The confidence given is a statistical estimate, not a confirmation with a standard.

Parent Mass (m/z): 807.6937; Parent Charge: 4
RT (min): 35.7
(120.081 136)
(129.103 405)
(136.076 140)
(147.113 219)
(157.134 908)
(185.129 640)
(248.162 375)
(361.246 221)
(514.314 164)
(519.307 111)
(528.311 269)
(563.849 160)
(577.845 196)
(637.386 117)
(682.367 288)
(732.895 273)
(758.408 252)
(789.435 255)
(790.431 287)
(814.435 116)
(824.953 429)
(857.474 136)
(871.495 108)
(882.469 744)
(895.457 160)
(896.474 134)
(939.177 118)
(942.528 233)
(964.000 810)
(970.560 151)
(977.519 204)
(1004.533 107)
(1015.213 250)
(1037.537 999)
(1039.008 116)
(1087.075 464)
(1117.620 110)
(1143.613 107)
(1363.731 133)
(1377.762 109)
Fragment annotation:
1037.537	y18^2
157.134	a2
964.000	y17^2
882.469	y16^2
185.129	b2
1087.075	y19^2
824.953	y15^2
129.103	y1-18
248.162	y2
682.367	y12^2
790.431	b14^2
732.895	y13^2
528.311	b10^2
789.435	y14^2
1015.213	y27^3
942.528	b9
361.246	y3
147.113	y1
977.519	y26^3
577.845	b11^2
136.076	immonium Y
120.081	immonium F
896.474	y24^3
1363.731	y12
939.177	y25^3
814.435	b8
519.307	b10-18^2
1143.613	y20^2
Best hit: ALLDKDGTKIVFYDALTPGERDYTAILTK, 99%
Molecular formula: C147H235N35O46
Calculated monoisotopic mass: 3226.7125 Da
Mass error: +10.3 ppm
Matched intensity: 85%
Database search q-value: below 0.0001
Source protein: Amino acid ABC transporter, periplasmic-binding protein (DVU_0712, Q72E67)
Protein positions: 184-212
Species: Nitratidesulfovibrio vulgaris
Measured neutral mass: 3226.746 Da

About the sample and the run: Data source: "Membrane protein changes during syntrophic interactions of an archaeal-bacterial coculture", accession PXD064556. Organisms in this study: Nitratidesulfovibrio vulgaris str. Hildenborough and Methanococcus maripaludis S2. For digestion, trypsin was used. The measurements used Orbitrap Exploris 480 as the mass spectrometer and HCD for fragmentation.